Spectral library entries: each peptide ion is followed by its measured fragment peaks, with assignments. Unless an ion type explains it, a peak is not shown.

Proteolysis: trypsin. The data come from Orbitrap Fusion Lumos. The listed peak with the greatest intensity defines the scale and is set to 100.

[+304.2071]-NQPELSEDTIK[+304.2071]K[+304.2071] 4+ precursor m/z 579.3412
```
199.107[8.71] int(PE-CO)
217.082[4.63] int(SE)
227.102[19.50] int(PE)
305.214[10.67] tag ion
419.257[25.37] b1
442.314[34.60] y2²⁺
451.319[31.62] y1
498.855[17.64] y3²⁺
519.320[12.56] a2
530.290[4.74] b2-NH3
547.315[100.00] b2
549.378[22.11] y4²⁺
606.893[28.20] y5²⁺
662.414[2.76] y6-H2O²⁺
671.414[15.52] y6²⁺
705.927[5.18] y7-H2O²⁺
714.929[34.17] y7²⁺
745.412[5.65] a4
756.385[6.37] b4-NH3
771.472[21.13] y8²⁺
773.409[42.18] b4
826.991[2.92] y9-H2O²⁺
835.995[3.06] y9²⁺
858.499[2.20] a5
883.623[2.18] y2
886.494[6.00] b5
```
Match confidence: very strong, 99%

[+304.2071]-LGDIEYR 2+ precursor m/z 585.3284
```
136.075[10.49] imm. Y
158.092[7.12] y1-NH3
175.119[24.25] y1
243.134[1.95] int(IE)
286.139[2.35] int(GDI)
305.214[4.57] tag ion
321.155[18.63] y2-NH3
338.182[100.00] y2
390.303[4.48] a1
415.181[2.60] int(GDIE)
418.299[12.28] b1
450.197[2.81] y3-NH3
467.224[5.64] y3
475.321[3.43] b2
563.281[2.91] y4-NH3
576.320[3.21] parent-H2O²⁺
580.308[92.13] y4
590.347[64.08] b3
675.435[2.65] a4
677.322[2.02] y5-H2O
678.306[2.23] y5-NH3
695.335[3.23] y5
703.431[22.93] b4
752.356[12.14] y6
804.479[7.35] a5
832.473[46.80] b5
995.533[4.19] b6
```
Match confidence: very strong, 99%

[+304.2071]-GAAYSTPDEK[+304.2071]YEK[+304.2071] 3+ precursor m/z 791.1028
```
305.214[43.19] tag ion
362.235[38.52] b1
405.277[15.29] a2
433.272[59.03] b2
451.319[81.52] y1
476.313[11.85] a3
504.309[94.06] b3
562.350[12.21] y2-H2O
580.361[51.21] y2
588.365[38.02] y4²⁺
639.376[20.16] a4
643.882[12.07] y5-H2O²⁺
652.888[94.15] y5²⁺
667.373[77.63] b4
743.424[70.65] y3
754.404[71.61] b5
758.926[100.00] y7²⁺
785.097[46.70] parent-H2O³⁺
800.941[15.74] y8-NH3²⁺
809.451[25.94] y8²⁺
814.941[45.82] b10²⁺
827.456[24.04] a6
837.441[42.64] b6-H2O
852.967[26.28] y9²⁺
855.451[85.79] b6
896.473[22.68] b11²⁺
934.499[34.59] y10²⁺
960.994[42.58] b12²⁺
1066.536[20.09] int(PDEK[+304.2071]YE)
1067.532[72.87] b8
1304.775[17.57] y5
1516.849[67.64] y7
1617.892[12.33] y8
1704.930[17.75] y9
```
Match confidence: very strong, 99%

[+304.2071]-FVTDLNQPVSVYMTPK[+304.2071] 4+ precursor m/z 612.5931
```
136.075[12.42] imm. Y
169.133[8.64] int(PV-CO)
197.128[5.95] int(PV)
217.081[2.93] int(TD)
243.108[6.22] int(NQ)
266.149[18.57] int(PVS-H2O)
274.689[45.17] y2²⁺
284.160[10.13] int(PVS)
305.213[5.02] tag ion
325.213[4.05] y3²⁺
350.170[2.96] int(SVY)
383.227[4.24] int(PVSV)
424.286[1.88] a1
451.319[39.53] y1
452.282[21.36] b1
546.289[3.83] int(PVSVY)
548.371[100.00] y2
551.350[23.93] b2
631.406[2.72] y3-H2O
634.386[4.08] b3-H2O
649.418[10.53] y3
652.397[9.75] b3
749.414[1.56] b4-H2O
762.447[4.28] y4-H2O
767.424[70.95] b4
780.457[5.25] y4
852.514[1.41] a5
880.507[22.23] b5
925.515[2.33] y5-H2O
943.519[4.14] y5
966.560[1.10] a6
977.528[1.45] b6-NH3
994.551[14.64] b6
1094.611[3.10] a7
1104.599[1.42] b7-H2O
1105.584[5.75] b7-NH3
1122.608[27.10] b7
1129.625[1.03] y7
```
Match confidence: very strong, 99%